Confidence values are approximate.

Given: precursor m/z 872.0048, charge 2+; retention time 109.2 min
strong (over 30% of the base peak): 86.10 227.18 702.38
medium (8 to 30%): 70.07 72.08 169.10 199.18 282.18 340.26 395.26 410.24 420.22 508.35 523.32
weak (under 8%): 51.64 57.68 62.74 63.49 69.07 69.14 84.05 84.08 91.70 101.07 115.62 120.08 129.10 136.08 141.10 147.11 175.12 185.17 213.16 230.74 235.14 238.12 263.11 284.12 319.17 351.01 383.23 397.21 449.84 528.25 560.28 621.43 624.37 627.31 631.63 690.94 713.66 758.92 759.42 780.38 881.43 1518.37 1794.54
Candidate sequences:
  LLIPAIQLTSSSVTGSR (0.99)
Chemical formula: C76H135N21O25
Monoisotopic mass: 1741.9938 Da
Error: +0.7 ppm
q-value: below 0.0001
Protein match: Alpha-aminoadipate reductase (CNAG_03588, J9VYK4)
Protein's organism: Cryptococcus neoformans
Measured neutral mass: 1741.995 Da
Order not fixed by the main ion series: P4-A5, Q7-L8, S10-V13, G15-S16
Identified fragments: 70.07 -> immonium P | 72.08 -> immonium V | 84.05 -> immonium Q-NH3 | 86.10 -> immonium L/I | 101.07 -> immonium Q | 141.10 -> int. PA-CO | 169.10 -> int. PA | 175.12 -> y1 | 199.18 -> a2 | 227.18 -> b2 | 282.18 -> int. IPA | 319.17 -> y3 | 340.26 -> b3 | 395.26 -> int. LIPA | 410.24 -> int. PAIQ | 420.22 -> y4 | 508.35 -> b5 | 523.32 -> int. PAIQL | 621.43 -> b6 | 624.37 -> int. PAIQLT | 702.38 -> y14++ | 758.92 -> y15++ | 759.42 -> y15++ M+1 | 780.38 -> y8 | 881.43 -> y9

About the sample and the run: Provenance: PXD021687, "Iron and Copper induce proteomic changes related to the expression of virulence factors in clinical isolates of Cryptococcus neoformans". organism=Cryptococcus neoformans VNI. Digested with trypsin. Tandem mass spectra were obtained on Q Exactive HF.